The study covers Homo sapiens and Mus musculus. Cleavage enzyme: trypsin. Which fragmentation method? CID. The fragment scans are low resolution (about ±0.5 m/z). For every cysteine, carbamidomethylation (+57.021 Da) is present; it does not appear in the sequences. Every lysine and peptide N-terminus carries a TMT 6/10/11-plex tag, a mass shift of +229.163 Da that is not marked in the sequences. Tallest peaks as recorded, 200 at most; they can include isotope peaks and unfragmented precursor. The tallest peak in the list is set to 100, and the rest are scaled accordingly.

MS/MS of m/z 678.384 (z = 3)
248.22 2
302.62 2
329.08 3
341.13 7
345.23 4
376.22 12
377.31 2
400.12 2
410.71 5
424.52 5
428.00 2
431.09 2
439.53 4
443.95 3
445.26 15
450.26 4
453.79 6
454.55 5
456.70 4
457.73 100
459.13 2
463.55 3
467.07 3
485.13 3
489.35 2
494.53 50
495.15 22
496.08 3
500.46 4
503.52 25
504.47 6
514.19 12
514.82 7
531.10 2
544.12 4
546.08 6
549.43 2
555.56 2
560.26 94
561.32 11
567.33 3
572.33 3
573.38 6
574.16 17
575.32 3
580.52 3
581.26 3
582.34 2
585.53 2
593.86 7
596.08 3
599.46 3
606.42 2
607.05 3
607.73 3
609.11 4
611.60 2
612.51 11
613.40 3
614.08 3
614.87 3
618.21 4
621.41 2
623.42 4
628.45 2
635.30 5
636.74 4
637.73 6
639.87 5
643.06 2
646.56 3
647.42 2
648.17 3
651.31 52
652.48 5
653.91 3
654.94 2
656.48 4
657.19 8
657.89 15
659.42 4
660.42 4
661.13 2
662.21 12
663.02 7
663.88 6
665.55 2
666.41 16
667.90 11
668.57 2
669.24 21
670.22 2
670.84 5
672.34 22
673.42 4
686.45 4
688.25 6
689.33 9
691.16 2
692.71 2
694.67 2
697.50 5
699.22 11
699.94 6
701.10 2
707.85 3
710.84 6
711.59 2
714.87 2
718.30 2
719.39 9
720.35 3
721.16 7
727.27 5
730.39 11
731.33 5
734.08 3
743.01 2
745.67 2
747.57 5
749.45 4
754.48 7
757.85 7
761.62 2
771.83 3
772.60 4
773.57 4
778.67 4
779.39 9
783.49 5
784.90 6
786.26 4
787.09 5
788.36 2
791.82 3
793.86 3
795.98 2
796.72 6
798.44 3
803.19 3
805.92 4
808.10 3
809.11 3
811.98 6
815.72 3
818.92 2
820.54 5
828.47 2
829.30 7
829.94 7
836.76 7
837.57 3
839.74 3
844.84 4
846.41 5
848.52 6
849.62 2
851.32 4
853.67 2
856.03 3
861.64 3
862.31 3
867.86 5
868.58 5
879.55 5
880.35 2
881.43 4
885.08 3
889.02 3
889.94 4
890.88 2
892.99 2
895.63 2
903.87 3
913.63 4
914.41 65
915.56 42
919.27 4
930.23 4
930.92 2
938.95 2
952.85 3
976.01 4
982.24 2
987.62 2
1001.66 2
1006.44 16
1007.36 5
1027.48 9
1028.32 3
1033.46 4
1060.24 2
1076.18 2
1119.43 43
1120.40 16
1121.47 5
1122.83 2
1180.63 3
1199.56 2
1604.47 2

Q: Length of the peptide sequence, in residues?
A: Residue count: 15.

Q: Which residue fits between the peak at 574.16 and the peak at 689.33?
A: Gap 115.17: aspartate (D), residue mass 115.03.

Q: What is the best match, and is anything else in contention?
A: TTASMVSVLPQDPTK 99%

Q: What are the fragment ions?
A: {"457.73": "y6 2+", "560.26": "b9 2+", "914.41": "y6", "494.53": "b8-H2O 2+", "1119.43": "b9", "915.56": "y6 isotope", "574.16": "y3", "1006.44": "b8", "1120.40": "b9 isotope", "445.26": "b7-H2O 2+", "514.19": "y7 2+", "376.22": "y1", "730.39": "b12 2+", "689.33": "y4", "1027.48": "y7", "779.39": "b13 2+", "657.19": "y10 2+", "1007.36": "b8 isotope", "575.32": "y3 isotope", "1028.32": "y7 isotope", "377.31": "y1 isotope"}

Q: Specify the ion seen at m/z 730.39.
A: Assignment for m/z 730.39: b12 2+, i.e. the first 12 residues (TTASMVSVLPQD), charge 2+.

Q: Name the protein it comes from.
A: Secernin-2 (Scrn2, Q8VCA8, Mus musculus), residues 285 to 299.